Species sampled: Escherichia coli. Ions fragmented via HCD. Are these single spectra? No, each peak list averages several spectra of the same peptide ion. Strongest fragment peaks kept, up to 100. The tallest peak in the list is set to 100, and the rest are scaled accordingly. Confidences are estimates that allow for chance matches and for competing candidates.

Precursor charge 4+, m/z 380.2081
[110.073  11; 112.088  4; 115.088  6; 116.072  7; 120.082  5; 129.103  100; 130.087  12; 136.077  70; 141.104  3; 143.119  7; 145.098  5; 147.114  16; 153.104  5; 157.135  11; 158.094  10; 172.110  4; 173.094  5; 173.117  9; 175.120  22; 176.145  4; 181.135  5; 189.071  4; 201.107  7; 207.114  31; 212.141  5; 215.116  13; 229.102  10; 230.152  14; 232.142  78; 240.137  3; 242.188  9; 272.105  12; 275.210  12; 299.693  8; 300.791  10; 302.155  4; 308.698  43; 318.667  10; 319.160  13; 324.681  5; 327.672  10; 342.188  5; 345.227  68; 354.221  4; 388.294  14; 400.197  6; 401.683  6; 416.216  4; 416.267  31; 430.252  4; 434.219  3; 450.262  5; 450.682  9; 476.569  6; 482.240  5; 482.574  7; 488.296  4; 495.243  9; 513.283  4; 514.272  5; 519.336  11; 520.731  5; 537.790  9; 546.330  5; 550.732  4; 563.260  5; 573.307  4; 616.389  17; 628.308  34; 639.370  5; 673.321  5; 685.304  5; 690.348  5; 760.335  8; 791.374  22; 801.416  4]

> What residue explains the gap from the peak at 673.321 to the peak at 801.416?
The residue matching the gap of 128.095 is lysine (K), residue mass 128.095.

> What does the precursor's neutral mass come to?
1516.803 Da, obtained as 4 × (m/z − 1.00728).

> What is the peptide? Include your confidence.
TKADQEKMGLALGR
P(correct): 99%

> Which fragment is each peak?
imm. R-NH3 (112.088) | y1-NH3 (158.094) | y3^2+ (173.117) | y1 (175.120) | b2-H2O (212.141) | y2-NH3 (215.116) | b2 (230.152) | y2 (232.142) | int(MGL) (302.155) | y3 (345.227) | b4 (416.216) | y4 (416.267) | int(KMGL) (430.252) | b9^2+ (495.243) | b6 (673.321) | b7 (801.416)

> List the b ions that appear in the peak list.
b2, b4, b6, b7 and b9.

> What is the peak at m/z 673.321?
At m/z 673.321 the ion is b6, which denotes the first 6 residues (TKADQE), charge 1+.

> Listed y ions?
y1, y2, y3 and y4.

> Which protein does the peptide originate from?
Elongation factor G (fusA, P0A6M8), residues 424 to 437.